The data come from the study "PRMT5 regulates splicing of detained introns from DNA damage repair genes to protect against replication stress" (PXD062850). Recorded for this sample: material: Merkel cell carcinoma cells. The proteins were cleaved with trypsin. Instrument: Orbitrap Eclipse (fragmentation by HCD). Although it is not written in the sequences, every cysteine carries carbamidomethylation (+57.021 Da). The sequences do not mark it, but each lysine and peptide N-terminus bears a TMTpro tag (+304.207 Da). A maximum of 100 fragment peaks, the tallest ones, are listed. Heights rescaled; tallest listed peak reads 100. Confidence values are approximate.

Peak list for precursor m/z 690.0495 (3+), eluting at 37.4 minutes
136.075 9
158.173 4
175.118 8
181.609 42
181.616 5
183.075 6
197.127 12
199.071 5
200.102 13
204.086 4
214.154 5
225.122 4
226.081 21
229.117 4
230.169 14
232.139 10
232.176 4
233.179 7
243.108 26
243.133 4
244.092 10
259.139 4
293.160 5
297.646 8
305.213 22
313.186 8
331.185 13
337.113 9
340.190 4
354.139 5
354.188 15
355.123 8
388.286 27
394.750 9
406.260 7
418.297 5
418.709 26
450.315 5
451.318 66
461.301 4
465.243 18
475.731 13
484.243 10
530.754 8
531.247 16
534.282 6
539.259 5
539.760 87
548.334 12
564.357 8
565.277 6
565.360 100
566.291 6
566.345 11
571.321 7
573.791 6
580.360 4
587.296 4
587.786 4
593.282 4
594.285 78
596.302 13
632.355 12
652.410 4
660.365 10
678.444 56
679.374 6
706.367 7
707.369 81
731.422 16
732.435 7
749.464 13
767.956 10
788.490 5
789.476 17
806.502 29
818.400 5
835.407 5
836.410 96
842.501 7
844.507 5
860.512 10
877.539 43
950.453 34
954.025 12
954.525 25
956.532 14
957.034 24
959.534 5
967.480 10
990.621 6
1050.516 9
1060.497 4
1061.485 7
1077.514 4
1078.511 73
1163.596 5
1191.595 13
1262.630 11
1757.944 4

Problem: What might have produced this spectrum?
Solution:
  CELENQIAQLNK (0.99)

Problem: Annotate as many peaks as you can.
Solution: 451.318: y1 | 565.360: y2 | 678.444: y3 | 806.502: y4 | 877.539: y5 | 990.621: y6 | 465.243: b1 | 594.285: b2 | 707.369: b3 | 836.410: b4 | 950.453: b5 | 1078.511: b6 | 1191.595: b7 | 1262.630: b8 | 548.334: y2-NH3 | 788.490: y4-H2O | 789.476: y4-NH3 | 860.512: y5-NH3 | 818.400: b4-H2O | 1060.497: b6-H2O | 1061.485: b6-NH3 | 566.291: a2 | 679.374: a3 | 1050.516: a6 | 1163.596: a7 | 200.102: int AQ | 225.122: int EL-H2O | 226.081: int EN-H2O | 243.108: int NQ | 243.133: int EL | 244.092: int EN | 313.186: int QIA | 305.213: whole tag

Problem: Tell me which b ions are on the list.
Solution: b1, b2, b3, b4, b5, b6, b7 and b8.

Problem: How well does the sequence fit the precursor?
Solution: The deviation from the calculated m/z of 690.0499 is -0.6 ppm.